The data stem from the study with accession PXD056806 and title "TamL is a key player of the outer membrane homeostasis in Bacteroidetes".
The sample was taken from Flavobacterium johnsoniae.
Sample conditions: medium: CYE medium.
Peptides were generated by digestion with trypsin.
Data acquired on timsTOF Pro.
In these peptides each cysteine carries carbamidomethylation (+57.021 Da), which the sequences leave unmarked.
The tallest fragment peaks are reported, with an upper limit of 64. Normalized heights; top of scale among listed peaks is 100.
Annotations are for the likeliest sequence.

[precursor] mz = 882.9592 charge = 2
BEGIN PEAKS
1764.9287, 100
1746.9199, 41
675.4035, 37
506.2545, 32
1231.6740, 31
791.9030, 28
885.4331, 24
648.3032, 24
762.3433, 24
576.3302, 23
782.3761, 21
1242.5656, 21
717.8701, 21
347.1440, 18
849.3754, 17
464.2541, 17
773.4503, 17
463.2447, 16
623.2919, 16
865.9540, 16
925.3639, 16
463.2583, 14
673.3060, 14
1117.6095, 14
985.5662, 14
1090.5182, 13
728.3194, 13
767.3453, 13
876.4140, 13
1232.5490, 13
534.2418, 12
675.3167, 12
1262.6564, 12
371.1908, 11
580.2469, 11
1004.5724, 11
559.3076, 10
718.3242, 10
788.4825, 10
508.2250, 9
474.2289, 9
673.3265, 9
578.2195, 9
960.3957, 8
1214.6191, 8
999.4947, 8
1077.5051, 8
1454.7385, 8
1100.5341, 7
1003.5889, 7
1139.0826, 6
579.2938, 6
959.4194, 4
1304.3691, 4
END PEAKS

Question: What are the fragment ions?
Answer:
463.2447,y4
576.3302,y5
675.4035,y6
788.4825,y7
1003.5889,y9
1117.6095,y10
559.3076,y10++
1231.6740,y11
371.1908,b4
648.3032,b6
762.3433,b7
849.3754,b8
1090.5182,b10
985.5662,y9-H2O
1214.6191,y11-NH3
717.8701,y13-NH3++
782.3761,y14-NH3++
959.4194,b9-H2O
960.3957,b9-NH3

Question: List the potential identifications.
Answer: ALEGYNNSQLVLNTTK
Reliability: firm, 99%
Not ruled out: none

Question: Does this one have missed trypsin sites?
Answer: None were missed.

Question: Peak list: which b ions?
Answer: b4, b6, b7, b8 and b10.

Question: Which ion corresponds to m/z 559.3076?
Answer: That peak, m/z 559.3076, is y10++: the last 10 residues (NSQLVLNTTK), charge 2+.

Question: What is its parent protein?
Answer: Peptidase family M23 (SAMN05444388_113100, A0A1M6S391), residues 123 to 138.